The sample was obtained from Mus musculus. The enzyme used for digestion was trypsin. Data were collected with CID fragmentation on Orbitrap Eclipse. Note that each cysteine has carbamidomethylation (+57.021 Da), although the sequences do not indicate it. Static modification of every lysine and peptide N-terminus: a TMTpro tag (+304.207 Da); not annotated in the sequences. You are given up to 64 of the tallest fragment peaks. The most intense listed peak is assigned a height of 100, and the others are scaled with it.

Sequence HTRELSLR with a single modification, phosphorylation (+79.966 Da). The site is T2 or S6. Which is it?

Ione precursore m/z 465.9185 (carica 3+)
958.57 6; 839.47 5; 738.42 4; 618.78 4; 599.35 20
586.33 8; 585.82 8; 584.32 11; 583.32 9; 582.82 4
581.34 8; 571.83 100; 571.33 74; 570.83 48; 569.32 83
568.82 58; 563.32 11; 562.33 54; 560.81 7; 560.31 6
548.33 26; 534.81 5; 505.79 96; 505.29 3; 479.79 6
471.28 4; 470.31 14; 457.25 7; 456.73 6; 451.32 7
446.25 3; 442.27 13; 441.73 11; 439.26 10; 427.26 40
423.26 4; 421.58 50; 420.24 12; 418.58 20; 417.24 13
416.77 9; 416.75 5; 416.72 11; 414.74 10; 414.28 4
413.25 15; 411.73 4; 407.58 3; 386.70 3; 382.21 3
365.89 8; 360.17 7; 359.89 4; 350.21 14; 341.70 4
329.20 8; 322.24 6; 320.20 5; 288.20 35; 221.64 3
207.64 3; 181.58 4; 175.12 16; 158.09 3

Site = S6; peptide = HTRELS[Phospho]LR. Modification at S6 explains b3(2+) at 350.21, b4(2+) at 414.74 and b5(2+) at 471.28; modification at T2 does not.

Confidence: almost certain
Fragment assignments: 158.09 -> y1-NH3, 175.12 -> y1, 221.64 -> b1(2+), 288.20 -> y2, 341.70 -> b3-NH3(2+), 350.21 -> b3(2+), 414.28 -> a1, 414.74 -> b4(2+), 442.27 -> b1, 470.31 -> y4-H3PO4, 471.28 -> b5(2+), 505.79 -> b6-H3PO4(2+), 562.33 -> b7-H3PO4(2+), 599.35 -> y5-H3PO4